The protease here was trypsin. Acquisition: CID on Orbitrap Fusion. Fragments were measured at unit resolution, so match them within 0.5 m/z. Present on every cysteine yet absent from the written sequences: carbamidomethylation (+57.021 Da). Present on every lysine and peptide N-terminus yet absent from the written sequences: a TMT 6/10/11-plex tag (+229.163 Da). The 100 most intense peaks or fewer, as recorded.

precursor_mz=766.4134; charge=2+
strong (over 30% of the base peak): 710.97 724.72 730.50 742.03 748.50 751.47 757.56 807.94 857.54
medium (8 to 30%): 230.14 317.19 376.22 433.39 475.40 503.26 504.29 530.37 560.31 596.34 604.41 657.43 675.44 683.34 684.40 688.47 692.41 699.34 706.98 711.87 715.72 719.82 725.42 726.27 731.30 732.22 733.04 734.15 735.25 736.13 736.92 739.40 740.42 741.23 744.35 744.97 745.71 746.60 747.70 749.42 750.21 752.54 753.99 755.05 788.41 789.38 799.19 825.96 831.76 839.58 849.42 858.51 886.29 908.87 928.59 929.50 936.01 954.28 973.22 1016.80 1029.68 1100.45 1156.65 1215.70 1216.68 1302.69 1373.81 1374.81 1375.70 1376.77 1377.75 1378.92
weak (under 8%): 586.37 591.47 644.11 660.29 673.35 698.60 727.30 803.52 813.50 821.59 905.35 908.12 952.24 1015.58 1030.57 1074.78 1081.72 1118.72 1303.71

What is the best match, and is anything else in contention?
1. SWTASSSYGK, 0.99

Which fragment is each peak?
* 376.22 = y1
* 433.39 = y2
* 596.34 = y3
* 683.34 = y4
* 857.54 = y6
* 928.59 = y7
* 1029.68 = y8
* 1215.70 = y9
* 317.19 = b1
* 503.26 = b2
* 604.41 = b3
* 675.44 = b4
* 849.42 = b6
* 1156.65 = b9
* 586.37 = b3-H2O
* 657.43 = b4-H2O
* 1081.72 = b8-H2O
* 475.40 = a2
* 821.59 = a6
* 757.56 = precursor-H2O(2+)
* 684.40 = y4 isotope
* 858.51 = y6 isotope
* 929.50 = y7 isotope
* 1030.57 = y8 isotope
* 1216.68 = y9 isotope

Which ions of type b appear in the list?
b1, b2, b3, b4, b6 and b9.